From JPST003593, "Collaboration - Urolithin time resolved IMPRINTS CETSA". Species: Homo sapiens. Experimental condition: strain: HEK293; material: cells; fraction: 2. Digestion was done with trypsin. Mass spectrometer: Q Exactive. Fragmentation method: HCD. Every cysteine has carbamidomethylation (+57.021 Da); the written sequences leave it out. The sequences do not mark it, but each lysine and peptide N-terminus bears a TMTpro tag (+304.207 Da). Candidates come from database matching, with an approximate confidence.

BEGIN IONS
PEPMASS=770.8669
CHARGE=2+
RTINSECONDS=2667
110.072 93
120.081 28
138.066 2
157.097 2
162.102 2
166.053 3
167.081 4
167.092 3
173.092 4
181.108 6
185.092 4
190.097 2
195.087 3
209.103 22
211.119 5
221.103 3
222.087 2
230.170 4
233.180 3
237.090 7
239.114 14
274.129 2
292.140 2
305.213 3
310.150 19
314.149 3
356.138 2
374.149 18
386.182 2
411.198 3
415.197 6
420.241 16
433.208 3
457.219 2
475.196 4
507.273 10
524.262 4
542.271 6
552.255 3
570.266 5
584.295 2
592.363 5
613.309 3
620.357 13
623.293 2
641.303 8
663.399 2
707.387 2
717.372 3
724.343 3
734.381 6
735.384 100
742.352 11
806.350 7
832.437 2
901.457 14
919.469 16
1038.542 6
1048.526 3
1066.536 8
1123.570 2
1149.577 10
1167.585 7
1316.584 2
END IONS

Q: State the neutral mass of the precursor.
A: It comes to 1539.719 Da, via (m/z − 1.00728) × 2.

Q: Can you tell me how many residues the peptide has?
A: The peptide has 11 residues.

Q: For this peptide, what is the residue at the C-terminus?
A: M = methionine.

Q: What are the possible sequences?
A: {"DSLDPSFTHAM(ox)": 0.99}

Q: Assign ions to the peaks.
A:
735.38,b4
110.07,imm. H
120.08,imm. F
209.10,internal-HA
310.15,y3-CH4SO
374.15,y3
919.47,b6
420.24,b1
239.11,internal-TH
901.46,b6-H2O
620.36,b3
742.35,y7-CH4SO
507.27,b2
1149.58,b8-H2O
641.30,internal-PSFTHA
1066.54,b7
806.35,y7
1167.59,b8
237.09,y2
181.11,internal-HA-CO
1038.54,a7
570.27,internal-PSFTH
211.12,internal-TH-CO
592.36,a3
167.08,internal-PS-H2O
185.09,internal-PS
475.20,y4
173.09,y2-CH4SO
221.10,internal-TH-H2O
1048.53,b7-H2O
166.05,y1
717.37,b4-H2O
411.20,y4-CH4SO
433.21,internal-PSFT
305.21,whole tag
832.44,b5
356.14,y3-H2O
157.10,internal-PS-CO
707.39,a4
457.22,internal-FTHA
386.18,internal-FTH

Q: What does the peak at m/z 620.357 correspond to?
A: m/z 620.357 = b3; the first 3 residues (DSL), charge 1+.

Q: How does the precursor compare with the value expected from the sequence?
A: Error -0.5 ppm vs. calculated m/z 770.8673.